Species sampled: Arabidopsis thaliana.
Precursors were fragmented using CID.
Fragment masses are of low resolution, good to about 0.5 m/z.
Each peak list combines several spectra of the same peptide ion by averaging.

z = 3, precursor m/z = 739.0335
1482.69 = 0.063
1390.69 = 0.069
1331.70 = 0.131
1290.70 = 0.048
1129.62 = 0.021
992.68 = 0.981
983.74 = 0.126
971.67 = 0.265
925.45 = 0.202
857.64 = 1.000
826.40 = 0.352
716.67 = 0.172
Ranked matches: {"(+144.10)-EIN(+0.98)GAGINASFAVHQDVDGR": "80%", "(+144.10)-EINGAGIN(+0.98)ASFAVHQDVDGR": "5%"}
These differ only in where the modification sits.
From protein: Ketol-acid reductoisomerase, chloroplastic (At3g58610, Q05758)
Position in protein: 261-280
Taxon: Arabidopsis thaliana
Assigned peaks (best match):
- y7, 826.40
- y8, 925.45
- y17++, 857.64
- y19++, 971.67
- b12, 1290.70
- b18++, 992.68
- b18-H2O++, 983.74